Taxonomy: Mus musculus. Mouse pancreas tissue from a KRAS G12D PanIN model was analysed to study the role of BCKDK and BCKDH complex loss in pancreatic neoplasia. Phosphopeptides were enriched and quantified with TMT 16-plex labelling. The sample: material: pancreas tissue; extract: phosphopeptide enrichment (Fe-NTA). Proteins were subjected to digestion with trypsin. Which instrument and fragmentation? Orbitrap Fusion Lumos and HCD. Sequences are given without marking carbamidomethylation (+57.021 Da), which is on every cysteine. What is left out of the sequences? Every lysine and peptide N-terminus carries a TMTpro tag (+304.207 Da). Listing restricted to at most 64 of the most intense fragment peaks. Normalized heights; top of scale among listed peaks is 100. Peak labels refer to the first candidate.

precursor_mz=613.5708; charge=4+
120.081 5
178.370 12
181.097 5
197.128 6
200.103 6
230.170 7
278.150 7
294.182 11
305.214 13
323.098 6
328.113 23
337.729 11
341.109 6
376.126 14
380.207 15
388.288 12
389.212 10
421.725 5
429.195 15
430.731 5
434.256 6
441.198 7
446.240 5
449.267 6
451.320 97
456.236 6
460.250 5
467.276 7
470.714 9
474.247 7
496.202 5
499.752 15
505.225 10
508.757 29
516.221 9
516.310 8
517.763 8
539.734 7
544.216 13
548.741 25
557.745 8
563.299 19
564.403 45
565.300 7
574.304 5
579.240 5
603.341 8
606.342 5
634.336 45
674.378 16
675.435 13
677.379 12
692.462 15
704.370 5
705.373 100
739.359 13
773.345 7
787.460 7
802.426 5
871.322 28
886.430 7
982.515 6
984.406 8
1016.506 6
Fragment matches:
200.103	int AQ
305.214	tag ion
328.113	int PDD
376.126	int PPT(+79.97)
434.256	b1
441.198	int PDDL
451.320	y1
496.202	int PAPDD
544.216	int PPT(+79.97)PA
563.299	b2
564.403	y2
606.342	a3
634.336	b3
675.435	y3-17
677.379	a4
692.462	y3
705.373	b4
802.426	b5
982.515	b7-98
Candidate: EEAAPPT(+79.97)PAPDDLAQLK
Conf.: 0.99
Formula: C93[13C]14H174N21[15N]4O37P; Bond coverage: 8 of 16; From protein: Protein LYRIC (Mtdh, Q80WJ7); Precursor neutral mass: 2450.254 Da; Order taken from the database: P6-A14